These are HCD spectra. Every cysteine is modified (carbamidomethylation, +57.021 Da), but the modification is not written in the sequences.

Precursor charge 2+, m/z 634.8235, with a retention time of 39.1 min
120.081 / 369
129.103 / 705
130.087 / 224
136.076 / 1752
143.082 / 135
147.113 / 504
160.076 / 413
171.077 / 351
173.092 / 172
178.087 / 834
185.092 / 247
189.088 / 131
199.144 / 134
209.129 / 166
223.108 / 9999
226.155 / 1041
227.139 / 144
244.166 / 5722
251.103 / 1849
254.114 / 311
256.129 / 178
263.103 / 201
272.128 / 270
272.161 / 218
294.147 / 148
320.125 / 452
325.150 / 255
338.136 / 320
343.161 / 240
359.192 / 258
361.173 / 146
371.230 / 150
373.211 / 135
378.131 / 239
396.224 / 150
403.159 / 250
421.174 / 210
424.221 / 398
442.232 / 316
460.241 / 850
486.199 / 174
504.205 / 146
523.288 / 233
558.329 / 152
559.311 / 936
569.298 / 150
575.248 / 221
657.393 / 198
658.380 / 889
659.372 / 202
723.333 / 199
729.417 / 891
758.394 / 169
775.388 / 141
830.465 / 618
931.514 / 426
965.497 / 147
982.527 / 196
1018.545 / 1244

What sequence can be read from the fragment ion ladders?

Precursor: m/z 634.8235; charge: 2+; neutral mass: 1267.632 Da.

y series, reading in from the C-terminus, initial value water plus a proton (19.018):
y1 147.113: +128.095 = K
y2 244.166: +97.053 = P
y3 359.192: +115.026 = perhaps D
y4 460.241: +101.049 = T
y5 559.311: +99.070 = V
y6 658.380: +99.069 = V
y7 729.417: +71.037 = A
y8 830.465: +101.048 = T
y9 931.514: +101.049 = T
y10 1018.545: +87.031 = S
Remainder from the last y ion to MH+: 250.09 = perhaps S + Y (order unknown)

b series, read from the N-terminus, starting from a proton (1.007):
b2 251.103: +250.096 = perhaps S + Y (order unknown)
b3 338.136: +87.033 = S

Partial sequence: (250.096 Da)STTAVVT(115.026 Da)PK.

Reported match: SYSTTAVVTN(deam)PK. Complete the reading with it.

The gap of 250.096 is SY, calculated 250.095.
The gap of 115.026 is N(deam), calculated 115.027.
Its calculated mass is 1267.630 Da, and the precursor gives 1267.632.

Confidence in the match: confident
Peak assignments: y1-H2O 129.103, y1-NH3 130.087, Y immonium 136.076, y1 147.113, internal ST-H2O 171.077, internal TA 173.092, internal ST 189.088, internal VV 199.144, a2 223.108, y2-H2O 226.155, y2-NH3 227.139, y2 244.166, b2 251.103, internal TAV 272.161, b3-H2O 320.125, b3 338.136, y3 359.192, internal STTA 361.173, internal TAVV 371.230, internal TTAV 373.211, b4-H2O 421.174, y4-H2O 442.232, y4 460.241, y5 559.311, y6 658.380, y7 729.417, y8 830.465, y9 931.514, y10 1018.545